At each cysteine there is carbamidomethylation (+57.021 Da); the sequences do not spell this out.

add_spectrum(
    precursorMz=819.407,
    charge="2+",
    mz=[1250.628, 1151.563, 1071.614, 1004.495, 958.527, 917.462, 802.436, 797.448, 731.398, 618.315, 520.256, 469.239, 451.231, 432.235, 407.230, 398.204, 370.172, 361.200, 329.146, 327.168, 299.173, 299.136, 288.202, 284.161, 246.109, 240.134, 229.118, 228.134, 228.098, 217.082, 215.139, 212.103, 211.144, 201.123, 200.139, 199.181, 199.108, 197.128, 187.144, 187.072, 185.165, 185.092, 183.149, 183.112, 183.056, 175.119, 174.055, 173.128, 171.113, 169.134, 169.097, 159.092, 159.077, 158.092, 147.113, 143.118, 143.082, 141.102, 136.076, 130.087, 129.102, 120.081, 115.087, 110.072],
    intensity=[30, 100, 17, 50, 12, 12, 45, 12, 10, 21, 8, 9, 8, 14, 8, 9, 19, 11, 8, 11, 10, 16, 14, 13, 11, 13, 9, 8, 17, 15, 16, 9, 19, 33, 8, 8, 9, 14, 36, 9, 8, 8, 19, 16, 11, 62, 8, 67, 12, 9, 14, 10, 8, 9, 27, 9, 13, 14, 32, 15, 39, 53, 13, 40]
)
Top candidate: AASGTVFSDALWAWR
Certainty: 0.99
Mods: none; Calculated monoisotopic mass: 1636.7998 Da; Matched intensity: 54%; From protein: PAX3- and PAX7-binding protein 1 (LOC118262638, A0A9R0DUF7); Protein positions: 502-516; Organism: Spodoptera frugiperda; Residues whose order the peaks leave open: S3-T5
Marked peaks: 115.09 a_2 | 120.08 immonium F | 143.08 b_2 | 158.09 y_1-NH3 | 159.08 internal AS | 159.09 immonium W | 173.13 internal TV-CO | 175.12 y_1 | 183.11 internal TV-H2O | 187.07 internal DA | 201.12 internal TV | 212.10 b_3-H2O | 228.10 internal SGT-H2O | 246.11 internal SGT | 361.20 y_2 | 370.17 b_5-H2O | 432.24 y_3 | 469.24 b_6-H2O | 618.32 y_4 | 731.40 y_5 | 802.44 y_6 | 917.46 y_7 | 1004.50 y_8 | 1151.56 y_9 | 1250.63 y_10

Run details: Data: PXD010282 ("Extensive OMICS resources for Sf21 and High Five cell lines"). Organisms in this study: Spodoptera frugiperda and Trichoplusia ni. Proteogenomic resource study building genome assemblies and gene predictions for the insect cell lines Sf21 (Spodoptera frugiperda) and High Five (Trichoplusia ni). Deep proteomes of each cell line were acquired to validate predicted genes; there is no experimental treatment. Conditions of this sample: strain: Sf21; material: cells; extract: tryptic peptides, high pH reversed-phase prefractionated; method: MaxQuant Andromeda peak list, HCD FTMS. The proteins had been digested by trypsin. Processing: isotope clusters collapsed and converted to charge 1; other peaks left as measured.